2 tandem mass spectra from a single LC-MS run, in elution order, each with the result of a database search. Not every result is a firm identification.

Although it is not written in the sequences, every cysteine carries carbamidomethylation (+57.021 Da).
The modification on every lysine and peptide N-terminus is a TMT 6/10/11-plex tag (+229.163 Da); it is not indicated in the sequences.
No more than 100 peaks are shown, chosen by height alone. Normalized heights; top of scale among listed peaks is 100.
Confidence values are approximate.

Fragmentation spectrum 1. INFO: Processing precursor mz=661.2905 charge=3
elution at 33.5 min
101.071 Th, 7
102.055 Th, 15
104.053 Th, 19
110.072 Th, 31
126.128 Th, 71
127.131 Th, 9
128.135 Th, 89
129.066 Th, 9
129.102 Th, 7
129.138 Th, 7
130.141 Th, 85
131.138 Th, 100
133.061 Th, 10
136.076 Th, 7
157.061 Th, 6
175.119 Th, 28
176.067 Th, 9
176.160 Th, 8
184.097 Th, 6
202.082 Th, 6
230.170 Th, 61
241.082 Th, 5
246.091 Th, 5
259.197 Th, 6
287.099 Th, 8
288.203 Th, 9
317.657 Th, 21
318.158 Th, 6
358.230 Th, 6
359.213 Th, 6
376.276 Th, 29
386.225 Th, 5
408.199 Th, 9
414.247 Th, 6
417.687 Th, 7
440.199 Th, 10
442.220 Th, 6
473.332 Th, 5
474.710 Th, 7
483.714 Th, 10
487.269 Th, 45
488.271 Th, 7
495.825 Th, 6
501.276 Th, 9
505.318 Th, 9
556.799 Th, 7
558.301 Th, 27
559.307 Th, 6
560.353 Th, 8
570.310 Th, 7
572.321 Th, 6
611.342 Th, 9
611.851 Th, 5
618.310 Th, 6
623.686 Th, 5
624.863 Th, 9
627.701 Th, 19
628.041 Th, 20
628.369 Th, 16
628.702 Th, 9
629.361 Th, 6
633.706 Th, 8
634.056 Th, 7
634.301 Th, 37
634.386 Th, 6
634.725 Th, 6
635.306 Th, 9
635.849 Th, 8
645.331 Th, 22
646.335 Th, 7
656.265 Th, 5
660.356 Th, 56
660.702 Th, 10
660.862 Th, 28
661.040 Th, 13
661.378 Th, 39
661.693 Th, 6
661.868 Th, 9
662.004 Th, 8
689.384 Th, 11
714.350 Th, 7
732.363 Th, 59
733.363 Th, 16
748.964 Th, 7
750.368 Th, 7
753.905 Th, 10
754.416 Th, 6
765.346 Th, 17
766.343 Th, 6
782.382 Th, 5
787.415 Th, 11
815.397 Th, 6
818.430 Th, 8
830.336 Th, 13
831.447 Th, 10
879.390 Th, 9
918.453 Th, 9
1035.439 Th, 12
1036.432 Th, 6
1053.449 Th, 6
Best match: EQM[Oxidation]MNSSVSSGSGS[Phospho]LR
Confidence in the match: fairly high
Lower-ranked matches: EQM[Oxidation]MNSSVSSGS[Phospho]GSLR, very low
Modifications: oxidation on M3 and phosphorylation on S14; Calculated monoisotopic mass: 1980.8485 Da; Cleavages seen: 10 of 15; Residues whose order the peaks leave open: G11-S14
Peak identities, taking the likeliest candidate:
101.07,imm. Q
102.06,imm. E
104.05,imm. M
126.13,tag reporter
127.13,tag reporter
128.14,tag reporter
129.14,tag reporter
130.14,tag reporter
131.14,tag reporter
175.12,y(1)
202.08,internal-GSG
230.17,intact tag
288.20,y(2)
359.21,b(1)
414.25,y(4)-H3PO4
487.27,b(2)
488.27,b(2) 13C
501.28,y(5)-H3PO4
558.30,y(6)-H3PO4
559.31,y(6)-H3PO4 13C
570.31,b(3)-CH4SO
634.30,b(3)
635.31,b(3) 13C
645.33,y(7)-H3PO4
646.34,y(7)-H3PO4 13C
656.27,y(6)
732.36,y(8)-H3PO4
733.36,y(8)-H3PO4 13C
765.35,b(4)
766.34,b(4) 13C
830.34,y(8)
831.45,y(9)-H3PO4
879.39,b(5)
918.45,y(10)-H3PO4
1035.44,b(7)-H2O
1053.45,b(7)

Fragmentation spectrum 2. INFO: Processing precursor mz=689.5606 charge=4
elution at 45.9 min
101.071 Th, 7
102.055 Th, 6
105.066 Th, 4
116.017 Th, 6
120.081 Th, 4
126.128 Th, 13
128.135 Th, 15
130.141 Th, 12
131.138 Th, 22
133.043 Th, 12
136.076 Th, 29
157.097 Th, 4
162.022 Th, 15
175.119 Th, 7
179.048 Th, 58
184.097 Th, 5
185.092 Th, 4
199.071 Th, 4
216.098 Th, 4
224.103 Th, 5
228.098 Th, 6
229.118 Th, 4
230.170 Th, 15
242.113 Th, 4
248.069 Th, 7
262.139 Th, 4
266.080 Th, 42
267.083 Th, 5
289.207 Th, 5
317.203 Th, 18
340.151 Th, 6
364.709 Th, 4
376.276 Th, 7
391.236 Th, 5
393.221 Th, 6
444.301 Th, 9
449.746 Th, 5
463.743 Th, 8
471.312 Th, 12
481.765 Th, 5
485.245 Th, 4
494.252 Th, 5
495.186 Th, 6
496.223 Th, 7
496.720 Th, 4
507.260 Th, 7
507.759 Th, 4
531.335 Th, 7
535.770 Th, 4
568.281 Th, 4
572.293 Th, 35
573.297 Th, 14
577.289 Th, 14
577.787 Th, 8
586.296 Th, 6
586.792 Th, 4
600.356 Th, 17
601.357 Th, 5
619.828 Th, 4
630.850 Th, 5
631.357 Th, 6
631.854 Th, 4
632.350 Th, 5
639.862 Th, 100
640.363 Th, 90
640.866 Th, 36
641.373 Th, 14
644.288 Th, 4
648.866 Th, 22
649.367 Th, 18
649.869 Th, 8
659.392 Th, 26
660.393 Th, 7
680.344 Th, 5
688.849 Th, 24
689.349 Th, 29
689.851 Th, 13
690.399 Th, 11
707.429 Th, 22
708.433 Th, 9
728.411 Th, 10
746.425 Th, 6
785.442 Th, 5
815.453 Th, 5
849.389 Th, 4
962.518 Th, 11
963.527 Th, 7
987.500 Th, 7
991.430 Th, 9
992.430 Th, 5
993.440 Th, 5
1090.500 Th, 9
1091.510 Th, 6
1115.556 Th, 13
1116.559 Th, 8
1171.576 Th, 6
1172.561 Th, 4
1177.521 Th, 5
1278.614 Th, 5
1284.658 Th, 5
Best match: TLSQSS[Phospho]ESGTLPSGPPGHTMEVSC
Confidence in the match: very low
Lower-ranked matches: TLSQSSES[Phospho]GTLPSGPPGHTMEVSC, very low; TLSQSSESGT[Phospho]LPSGPPGHTMEVSC, very low; TLSQS[Phospho]SESGTLPSGPPGHTMEVSC, very low
Peak identities, taking the likeliest candidate:
101.07,imm. Q
102.06,imm. E
126.13,tag reporter
128.14,tag reporter
130.14,tag reporter
131.14,tag reporter
133.04,imm. C(cam)
179.05,y(1)
224.10,internal-PSG-H2O
230.17,intact tag
242.11,internal-PSG
248.07,y(2)-H2O
266.08,y(2)
267.08,y(2) 13C
444.30,b(2)
531.34,b(3)
659.39,b(4)
660.39,b(4) 13C
728.41,b(5)-H2O
746.43,b(5)
815.45,b(6)-H3PO4

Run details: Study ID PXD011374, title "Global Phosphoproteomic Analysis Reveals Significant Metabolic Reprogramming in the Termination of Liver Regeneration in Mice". organism=Mus musculus. Experimental condition: material: liver; extract: phosphopeptides (IMAC enrichment). Enzymatic digestion was performed using trypsin. Spectra from Q Exactive Plus, fragmentation method HCD.